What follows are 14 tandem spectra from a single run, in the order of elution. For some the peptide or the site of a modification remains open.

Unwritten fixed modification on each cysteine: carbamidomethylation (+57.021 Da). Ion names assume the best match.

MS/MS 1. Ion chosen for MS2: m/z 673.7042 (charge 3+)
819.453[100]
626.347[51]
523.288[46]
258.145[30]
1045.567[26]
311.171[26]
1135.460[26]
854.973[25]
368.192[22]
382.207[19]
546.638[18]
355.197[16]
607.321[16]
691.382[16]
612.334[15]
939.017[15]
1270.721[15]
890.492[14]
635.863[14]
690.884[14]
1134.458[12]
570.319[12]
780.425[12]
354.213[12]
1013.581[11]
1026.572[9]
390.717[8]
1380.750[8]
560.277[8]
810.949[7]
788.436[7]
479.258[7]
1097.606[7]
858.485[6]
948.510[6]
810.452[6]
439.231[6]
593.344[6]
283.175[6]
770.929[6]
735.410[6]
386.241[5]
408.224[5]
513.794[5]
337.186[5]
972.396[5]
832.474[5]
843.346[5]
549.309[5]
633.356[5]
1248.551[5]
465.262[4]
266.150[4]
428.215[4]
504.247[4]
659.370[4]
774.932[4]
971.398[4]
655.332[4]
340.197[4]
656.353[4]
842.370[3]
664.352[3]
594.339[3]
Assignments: {"819.453": "y17^2", "626.347": "y20^3", "523.288": "y11^2", "258.145": "y3", "1045.567": "y11", "311.171": "b4", "854.973": "y18^2", "368.192": "int(PAAQ)", "382.207": "b5", "355.197": "int(PEK)", "691.382": "y14-NH3^2", "612.334": "y6", "939.017": "y20^2", "1270.721": "y13", "890.492": "y19^2", "635.863": "y13^2", "690.884": "y14-H2O^2", "780.425": "y8", "354.213": "a5", "390.717": "y8^2", "810.949": "y17-H2O^2 13C", "479.258": "b6", "948.510": "y10", "810.452": "y17-H2O^2", "593.344": "int(PAAQPK)", "283.175": "a4", "770.929": "y16^2", "735.410": "y15^2", "386.241": "y4", "408.224": "int(PAAPA)", "337.186": "int(PAAP)", "266.150": "int(PPA)"}
Match: AAPAAPAAQPKPPAPAPEKPAA
ID confidence: 99%
Other contenders: nothing close
Molecular formula: C92H147N25O26 | From protein: Acetyltransferase component of pyruvate dehydrogenase complex (pdhC, Q1D8Y6)

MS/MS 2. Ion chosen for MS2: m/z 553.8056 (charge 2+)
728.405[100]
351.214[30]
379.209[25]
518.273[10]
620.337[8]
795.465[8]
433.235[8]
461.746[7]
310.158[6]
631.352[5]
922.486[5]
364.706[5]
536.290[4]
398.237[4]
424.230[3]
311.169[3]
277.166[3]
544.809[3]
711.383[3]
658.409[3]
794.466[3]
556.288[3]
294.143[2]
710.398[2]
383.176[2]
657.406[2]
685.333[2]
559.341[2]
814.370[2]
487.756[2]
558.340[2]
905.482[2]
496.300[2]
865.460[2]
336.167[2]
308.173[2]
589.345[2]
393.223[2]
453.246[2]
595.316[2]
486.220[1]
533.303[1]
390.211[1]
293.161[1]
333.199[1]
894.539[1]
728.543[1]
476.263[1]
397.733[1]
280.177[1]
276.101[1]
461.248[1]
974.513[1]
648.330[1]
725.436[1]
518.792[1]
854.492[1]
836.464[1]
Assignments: {"728.405": "y8", "351.214": "a4", "379.209": "b4", "518.273": "y6", "433.235": "y9^2", "461.746": "y10^2", "631.352": "y7", "922.486": "y10", "364.706": "y8^2", "424.230": "y9-H2O^2", "711.383": "y8-NH3", "710.398": "y8-H2O", "865.460": "y9", "308.173": "int(LGH)", "589.345": "b6", "390.211": "y4", "476.263": "b5", "461.248": "y5"}
Match: ALGHPIGASGAR
ID confidence: 99%
Other contenders: nothing close
Molecular formula: C47H79N17O14

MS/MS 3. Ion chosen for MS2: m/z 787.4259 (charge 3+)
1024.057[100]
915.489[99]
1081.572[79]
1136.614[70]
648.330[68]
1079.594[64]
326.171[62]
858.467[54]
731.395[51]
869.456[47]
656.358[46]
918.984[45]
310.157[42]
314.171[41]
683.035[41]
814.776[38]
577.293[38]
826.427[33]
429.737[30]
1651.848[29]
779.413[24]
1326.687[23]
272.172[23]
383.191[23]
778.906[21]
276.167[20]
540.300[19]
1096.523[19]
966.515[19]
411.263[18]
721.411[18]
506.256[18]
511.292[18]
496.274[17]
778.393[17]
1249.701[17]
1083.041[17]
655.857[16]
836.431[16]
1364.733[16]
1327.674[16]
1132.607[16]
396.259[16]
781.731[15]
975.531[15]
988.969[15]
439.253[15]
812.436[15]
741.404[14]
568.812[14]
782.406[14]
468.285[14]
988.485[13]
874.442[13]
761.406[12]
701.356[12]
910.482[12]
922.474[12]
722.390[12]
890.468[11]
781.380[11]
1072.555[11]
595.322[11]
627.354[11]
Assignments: {"1024.057": "y18^2", "915.489": "y9", "1081.572": "y19^2", "648.330": "y6", "326.171": "int(DPL)", "858.467": "y8", "918.984": "y16^2", "314.171": "b3", "683.035": "y18^3", "577.293": "y5", "826.427": "y14^2", "429.737": "y8^2", "1651.848": "y14", "1326.687": "y11", "383.191": "int(DPLG)", "276.167": "y2", "966.515": "y17-H2O^2", "506.256": "y4", "396.259": "int(PLGK)", "975.531": "y17^2", "890.468": "y15^2", "1072.555": "y19-H2O^2"}
Match: VVDPLGKPLDGK[Biotin]GPIAATETR
ID confidence: 85%
Other contenders: nothing close
Molecular formula: C104H174N28O32S | From protein: ATP synthase subunit alpha (atpA, Q07405)

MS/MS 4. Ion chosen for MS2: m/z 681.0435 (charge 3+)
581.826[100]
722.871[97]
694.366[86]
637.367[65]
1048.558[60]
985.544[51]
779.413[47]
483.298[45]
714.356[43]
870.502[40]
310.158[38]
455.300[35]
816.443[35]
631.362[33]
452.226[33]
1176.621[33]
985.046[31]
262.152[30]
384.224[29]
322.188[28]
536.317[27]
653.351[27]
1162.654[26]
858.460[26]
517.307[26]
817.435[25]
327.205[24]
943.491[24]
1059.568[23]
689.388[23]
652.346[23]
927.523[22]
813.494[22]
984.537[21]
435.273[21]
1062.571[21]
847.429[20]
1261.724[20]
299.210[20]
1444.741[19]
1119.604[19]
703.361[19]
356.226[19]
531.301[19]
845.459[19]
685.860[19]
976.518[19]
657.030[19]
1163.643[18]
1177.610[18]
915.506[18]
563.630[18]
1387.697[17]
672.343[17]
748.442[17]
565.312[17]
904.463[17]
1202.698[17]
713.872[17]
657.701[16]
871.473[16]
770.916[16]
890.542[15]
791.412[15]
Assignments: {"722.871": "y12^2", "694.366": "y11^2", "637.367": "y5", "1048.558": "y7", "779.413": "y13^2", "483.298": "b6", "714.356": "y12-NH3^2", "455.300": "a6", "1176.621": "y9", "384.224": "b5", "322.188": "y2", "536.317": "y4", "327.205": "b4", "435.273": "y3", "299.210": "a4", "1444.741": "y12", "1119.604": "y8", "685.860": "y11-NH3^2", "1387.697": "y11", "713.872": "y12-H2O^2", "770.916": "y13-NH3^2"}
Match: GGIVGVIGPNGAGK[Biotin]TTLFR picked at isotope +1
ID confidence: 90%
Other contenders: nothing close
Molecular formula: C91H150N26O25S

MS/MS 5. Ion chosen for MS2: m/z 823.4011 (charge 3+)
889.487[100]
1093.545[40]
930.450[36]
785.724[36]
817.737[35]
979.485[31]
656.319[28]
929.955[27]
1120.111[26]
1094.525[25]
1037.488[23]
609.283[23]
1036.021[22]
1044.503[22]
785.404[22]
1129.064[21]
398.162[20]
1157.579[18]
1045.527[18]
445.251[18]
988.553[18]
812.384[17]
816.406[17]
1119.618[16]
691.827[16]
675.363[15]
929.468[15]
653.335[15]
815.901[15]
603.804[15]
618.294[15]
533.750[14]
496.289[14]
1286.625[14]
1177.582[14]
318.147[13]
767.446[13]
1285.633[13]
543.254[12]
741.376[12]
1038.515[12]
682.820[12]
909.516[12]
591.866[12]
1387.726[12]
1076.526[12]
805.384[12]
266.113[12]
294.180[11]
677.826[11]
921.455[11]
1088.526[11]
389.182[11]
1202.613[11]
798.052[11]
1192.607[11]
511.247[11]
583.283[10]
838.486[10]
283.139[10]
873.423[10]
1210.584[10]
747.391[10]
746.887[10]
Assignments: {"1093.545": "y20^2", "930.450": "y17^2 13C", "817.737": "parent-NH3^3", "979.485": "y18^2", "656.319": "b12^2", "929.955": "y17^2", "1036.021": "y19^2", "1044.503": "y10", "1129.064": "y21^2", "398.162": "b4", "1157.579": "y11", "929.468": "y9", "533.750": "b10-H2O^2", "1177.582": "y22^2", "1285.633": "y12", "805.384": "b15-NH3^2", "266.113": "b3-NH3", "294.180": "y2", "921.455": "y17-NH3^2", "511.247": "b5", "583.283": "b11-H2O^2", "283.139": "b3", "873.423": "y16^2"}
Match: NPADLVIDHSVQIDSFATSAAFK + a sodium ion in place of a proton (+21.982 Da) (site open)
ID confidence: 90%
Other contenders: nothing close

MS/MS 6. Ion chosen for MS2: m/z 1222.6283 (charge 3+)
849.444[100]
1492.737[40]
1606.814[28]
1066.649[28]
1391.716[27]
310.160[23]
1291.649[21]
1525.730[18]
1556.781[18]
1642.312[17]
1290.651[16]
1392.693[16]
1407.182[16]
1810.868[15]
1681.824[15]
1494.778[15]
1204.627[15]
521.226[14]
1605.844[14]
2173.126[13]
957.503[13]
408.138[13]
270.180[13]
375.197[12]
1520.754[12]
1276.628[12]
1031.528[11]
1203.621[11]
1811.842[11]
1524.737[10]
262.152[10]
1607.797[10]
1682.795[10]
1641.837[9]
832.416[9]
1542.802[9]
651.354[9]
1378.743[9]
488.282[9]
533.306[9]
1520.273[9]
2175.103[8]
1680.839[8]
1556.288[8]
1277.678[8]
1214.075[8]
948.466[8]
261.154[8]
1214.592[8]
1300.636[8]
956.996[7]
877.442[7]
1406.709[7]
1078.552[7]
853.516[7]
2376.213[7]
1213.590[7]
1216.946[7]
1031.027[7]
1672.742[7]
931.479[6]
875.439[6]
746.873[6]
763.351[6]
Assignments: {"849.444": "y7", "1492.737": "y11", "1066.649": "b11", "1391.716": "y10", "1291.649": "y9 13C", "1290.651": "y9", "1204.627": "y8 13C", "1605.844": "y12", "2173.126": "b21", "957.503": "b19^2 13C", "270.180": "b3", "375.197": "y3", "1203.621": "y8", "1641.837": "y28^2", "832.416": "y7-NH3", "651.354": "y5", "488.282": "y4", "1520.273": "y25^2", "948.466": "b19-NH3^2", "261.154": "y2", "956.996": "b19^2", "1406.709": "y23^2", "1078.552": "b21-NH3^2", "853.516": "b9", "746.873": "y11^2"}
Match: VGLLATANIGRPNTN[Deamidated]GSQFFITTSK[Biotin]PTYLNNK picked at isotope +1
ID confidence: 35%
Other contenders: nothing close

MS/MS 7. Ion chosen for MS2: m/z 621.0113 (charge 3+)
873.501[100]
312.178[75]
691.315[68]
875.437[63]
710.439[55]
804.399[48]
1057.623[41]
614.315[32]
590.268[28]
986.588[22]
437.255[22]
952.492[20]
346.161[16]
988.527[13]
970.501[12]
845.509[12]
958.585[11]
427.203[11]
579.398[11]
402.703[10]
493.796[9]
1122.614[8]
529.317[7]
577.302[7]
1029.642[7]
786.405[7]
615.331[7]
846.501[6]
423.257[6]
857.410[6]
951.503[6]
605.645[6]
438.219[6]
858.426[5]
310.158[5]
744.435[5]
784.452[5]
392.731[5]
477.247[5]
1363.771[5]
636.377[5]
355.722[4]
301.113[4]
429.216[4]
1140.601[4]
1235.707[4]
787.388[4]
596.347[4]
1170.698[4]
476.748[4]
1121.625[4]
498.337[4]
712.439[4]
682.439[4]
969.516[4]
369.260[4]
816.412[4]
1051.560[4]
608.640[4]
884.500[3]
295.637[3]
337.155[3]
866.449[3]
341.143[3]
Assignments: {"873.501": "b7", "312.178": "y2", "691.315": "y5", "875.437": "y7", "710.439": "b6", "804.399": "y6", "1057.623": "b9", "590.268": "y4", "986.588": "b8", "437.255": "b7^2", "346.161": "y5^2", "988.527": "y8", "970.501": "y8-H2O", "845.509": "a7", "958.585": "a8", "427.203": "y3", "579.398": "b5", "402.703": "y6^2", "493.796": "b8^2", "529.317": "b9^2", "615.331": "parent-NH3^3", "438.219": "y7^2", "636.377": "b11^2", "355.722": "b6^2", "429.216": "y7-H2O^2", "1170.698": "b10", "682.439": "a6", "369.260": "b3", "295.637": "y4^2", "337.155": "y5-H2O^2"}
Match: VIRPIMYIALTYDHR
ID confidence: 99%
Other contenders: nothing close
Molecular formula: C86H137N23O21S | From protein: Dihydrolipoyllysine-residue succinyltransferase (sucB, A0A7Y4IQQ1)

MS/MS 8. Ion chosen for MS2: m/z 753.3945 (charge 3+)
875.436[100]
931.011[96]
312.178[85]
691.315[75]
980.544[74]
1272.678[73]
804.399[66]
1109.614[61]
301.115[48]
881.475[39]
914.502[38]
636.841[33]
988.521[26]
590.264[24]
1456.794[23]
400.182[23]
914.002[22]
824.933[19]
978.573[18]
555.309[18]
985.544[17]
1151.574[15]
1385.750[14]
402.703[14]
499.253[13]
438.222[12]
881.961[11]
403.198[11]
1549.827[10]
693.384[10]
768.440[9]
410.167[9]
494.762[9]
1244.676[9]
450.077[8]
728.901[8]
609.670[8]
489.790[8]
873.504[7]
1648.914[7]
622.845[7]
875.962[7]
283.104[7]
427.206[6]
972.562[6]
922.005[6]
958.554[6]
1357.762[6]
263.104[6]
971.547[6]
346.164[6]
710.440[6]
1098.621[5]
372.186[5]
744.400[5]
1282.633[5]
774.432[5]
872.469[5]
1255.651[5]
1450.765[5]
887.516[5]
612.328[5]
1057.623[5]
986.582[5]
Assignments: nothing assigned
Match: none found

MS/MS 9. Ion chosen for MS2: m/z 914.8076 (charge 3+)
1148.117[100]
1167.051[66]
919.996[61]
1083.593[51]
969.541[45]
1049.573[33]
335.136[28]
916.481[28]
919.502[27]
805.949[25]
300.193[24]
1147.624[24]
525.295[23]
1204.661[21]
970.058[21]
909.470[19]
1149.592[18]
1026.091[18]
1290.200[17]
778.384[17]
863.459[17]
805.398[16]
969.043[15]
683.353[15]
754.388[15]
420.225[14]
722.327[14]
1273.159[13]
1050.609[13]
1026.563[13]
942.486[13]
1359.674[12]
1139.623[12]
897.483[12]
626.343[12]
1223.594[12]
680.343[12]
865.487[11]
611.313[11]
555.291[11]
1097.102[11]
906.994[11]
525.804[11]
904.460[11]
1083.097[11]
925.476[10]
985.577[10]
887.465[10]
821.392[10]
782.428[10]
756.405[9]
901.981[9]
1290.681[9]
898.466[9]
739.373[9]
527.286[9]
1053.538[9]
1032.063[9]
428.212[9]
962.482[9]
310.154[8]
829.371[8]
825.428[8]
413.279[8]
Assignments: {"1148.117": "y20^2", "919.996": "y16^2", "1083.593": "y19^2", "969.541": "y17^2", "335.136": "b3", "805.949": "y14^2", "300.193": "int(VVT)", "1204.661": "y21^2", "1026.091": "y18^2", "1290.200": "y23^2", "863.459": "y15^2", "904.460": "b8"}
Match: YGNIEDLVLDMQVVTPQ[Deamidated]GIVERPR
ID confidence: 45%
Other contenders: YGNIEDLVLDMQ[Deamidated]VVTPQGIVERPR, probability 35%

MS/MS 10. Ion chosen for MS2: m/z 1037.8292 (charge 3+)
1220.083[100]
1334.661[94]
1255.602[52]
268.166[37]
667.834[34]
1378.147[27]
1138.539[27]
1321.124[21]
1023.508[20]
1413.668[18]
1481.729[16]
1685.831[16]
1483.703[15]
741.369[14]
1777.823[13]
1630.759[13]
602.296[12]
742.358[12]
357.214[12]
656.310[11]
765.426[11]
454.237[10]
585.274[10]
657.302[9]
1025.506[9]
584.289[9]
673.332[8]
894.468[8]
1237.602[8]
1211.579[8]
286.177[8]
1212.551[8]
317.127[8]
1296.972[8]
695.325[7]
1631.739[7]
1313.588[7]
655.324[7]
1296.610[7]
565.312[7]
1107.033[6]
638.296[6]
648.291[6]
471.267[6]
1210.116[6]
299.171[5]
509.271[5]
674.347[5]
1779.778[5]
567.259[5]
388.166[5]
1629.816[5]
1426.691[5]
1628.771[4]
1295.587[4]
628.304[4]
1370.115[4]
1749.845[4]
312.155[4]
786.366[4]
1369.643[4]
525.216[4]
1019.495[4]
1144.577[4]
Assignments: nothing assigned
Match: no confident match

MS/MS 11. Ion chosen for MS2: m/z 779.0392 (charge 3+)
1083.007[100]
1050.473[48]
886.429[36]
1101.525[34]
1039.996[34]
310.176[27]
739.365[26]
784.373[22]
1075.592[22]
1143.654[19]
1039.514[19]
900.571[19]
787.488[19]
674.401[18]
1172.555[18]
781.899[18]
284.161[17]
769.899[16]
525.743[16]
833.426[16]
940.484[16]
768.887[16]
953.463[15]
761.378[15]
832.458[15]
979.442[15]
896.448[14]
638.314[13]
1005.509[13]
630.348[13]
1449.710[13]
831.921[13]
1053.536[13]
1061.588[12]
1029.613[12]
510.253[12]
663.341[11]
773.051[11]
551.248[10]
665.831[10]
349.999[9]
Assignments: {"1083.007": "y20^2", "1050.473": "b11", "886.429": "y7", "1101.525": "y9", "310.176": "y2", "739.365": "y6", "1172.555": "y10", "953.463": "y17^2", "979.442": "b10", "638.314": "y5", "510.253": "y4"}
Match: GLSGDDEVIAALASQFTQAEYK with a sodium ion in place of a proton (+21.982 Da); the site is not settled
ID confidence: 90%
Other contenders: nothing close
From protein: Cyclic nucleotide-binding domain protein (MXAN_6249, Q1CYZ5)

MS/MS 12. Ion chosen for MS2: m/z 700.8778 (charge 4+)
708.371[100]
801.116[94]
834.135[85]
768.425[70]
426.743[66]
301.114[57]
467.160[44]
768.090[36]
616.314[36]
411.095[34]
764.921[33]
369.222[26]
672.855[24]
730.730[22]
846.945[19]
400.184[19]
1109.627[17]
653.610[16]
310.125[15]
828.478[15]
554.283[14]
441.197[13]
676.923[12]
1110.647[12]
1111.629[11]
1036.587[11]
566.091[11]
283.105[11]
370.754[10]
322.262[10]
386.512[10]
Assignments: {"708.371": "y12^2", "801.116": "y20^3", "834.135": "y21^3", "768.425": "b7", "426.743": "y7^2", "301.114": "b3", "768.090": "y19^3", "616.314": "y10^2", "764.921": "y13^2", "672.855": "y11^2", "400.184": "b4", "1109.627": "b10", "283.105": "b3-H2O"}
Match: DGQVVIRPIMYIALTYDHRLVDGR
ID confidence: 70%
Other contenders: DGQVVIRPIM[Oxidation]FIALTYDHRLVDGR, probability 20%

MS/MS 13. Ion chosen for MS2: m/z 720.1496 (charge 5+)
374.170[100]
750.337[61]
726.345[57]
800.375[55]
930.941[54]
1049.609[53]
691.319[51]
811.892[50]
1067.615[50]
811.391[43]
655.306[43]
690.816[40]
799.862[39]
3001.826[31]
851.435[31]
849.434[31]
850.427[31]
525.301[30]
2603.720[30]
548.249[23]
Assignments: {"750.337": "y16^2", "726.345": "b13^2", "930.941": "y19^2", "691.319": "b12^2 13C", "811.892": "b15^2 13C", "811.391": "b15^2", "655.306": "b11^2", "690.816": "b12^2", "799.862": "y17^2", "548.249": "b9^2"}
Match: RQHNEDAMLVDAALGLYVVADGMGGHAAGEVASNR picked at isotope +2
ID confidence: 60%
Other contenders: nothing close

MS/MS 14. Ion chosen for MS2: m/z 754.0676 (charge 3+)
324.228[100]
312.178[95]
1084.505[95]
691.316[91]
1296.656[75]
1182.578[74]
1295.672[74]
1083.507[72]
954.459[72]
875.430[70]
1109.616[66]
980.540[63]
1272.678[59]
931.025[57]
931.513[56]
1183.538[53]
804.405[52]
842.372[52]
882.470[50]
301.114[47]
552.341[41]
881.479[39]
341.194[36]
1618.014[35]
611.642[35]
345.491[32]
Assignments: {"312.178": "y2", "691.316": "y5", "875.430": "y7", "1109.616": "b10", "980.540": "y16^2", "1272.678": "b11", "804.405": "y6", "301.114": "b3", "881.479": "y14^2"}
Match: DGQVVIRPIMYIALTYDHR
ID confidence: 85%
Other contenders: nothing close
Molecular formula: C102H162N28O28S

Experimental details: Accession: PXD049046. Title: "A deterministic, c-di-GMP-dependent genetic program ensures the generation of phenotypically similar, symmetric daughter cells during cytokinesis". The sample was obtained from Myxococcus xanthus. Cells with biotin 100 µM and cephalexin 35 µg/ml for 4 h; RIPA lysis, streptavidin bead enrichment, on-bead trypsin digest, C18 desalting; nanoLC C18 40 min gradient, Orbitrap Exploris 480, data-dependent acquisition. Experimental condition: material: cells; treatment: biotin 100 µM and cephalexin 35 µg/ml; time: 4 h; medium: 1% CTT liquid medium; extract: streptavidin enrichment of biotinylated proteins, on-bead tryptic digest. Cleavage enzyme: trypsin. MS instrument: Orbitrap Exploris 480 | fragmentation: HCD.